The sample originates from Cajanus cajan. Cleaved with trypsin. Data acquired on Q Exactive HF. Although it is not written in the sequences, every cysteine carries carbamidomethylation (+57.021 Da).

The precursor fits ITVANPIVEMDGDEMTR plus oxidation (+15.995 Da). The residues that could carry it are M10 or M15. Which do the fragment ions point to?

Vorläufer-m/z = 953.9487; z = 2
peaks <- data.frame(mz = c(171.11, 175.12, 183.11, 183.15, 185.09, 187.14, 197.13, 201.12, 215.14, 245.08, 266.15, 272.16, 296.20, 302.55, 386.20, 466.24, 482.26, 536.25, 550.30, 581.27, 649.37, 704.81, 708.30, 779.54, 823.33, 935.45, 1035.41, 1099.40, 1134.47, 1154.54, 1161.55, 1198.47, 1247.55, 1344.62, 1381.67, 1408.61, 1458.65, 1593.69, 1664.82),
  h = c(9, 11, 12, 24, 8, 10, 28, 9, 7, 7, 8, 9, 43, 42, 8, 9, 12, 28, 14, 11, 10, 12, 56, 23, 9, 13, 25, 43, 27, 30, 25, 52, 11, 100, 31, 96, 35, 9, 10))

The site is M10: ITVANPIVEM[+15.9949]DGDEMTR. Placement on M10 fits y4 at 536.25, y6 at 708.30 and y7 at 823.33; placement on M15 does not.

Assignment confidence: secure
Assigned peaks:
171.11 int VA
175.12 y1
183.11 int TV-H2O
187.14 a2
197.13 b2-H2O
201.12 int TV
215.14 b2
245.08 int DE
272.16 int TVA
296.20 b3-H2O
386.20 int TVAN
482.26 b5-NH3
536.25 y4
704.81 y12 2+
708.30 y6
823.33 y7
1035.41 y9-CH4SO
1099.40 y9
1134.47 y10-CH4SO
1198.47 y10
1247.55 y11-CH4SO
1344.62 y12-CH4SO
1408.61 y12
1458.65 y13-CH4SO
1593.69 y14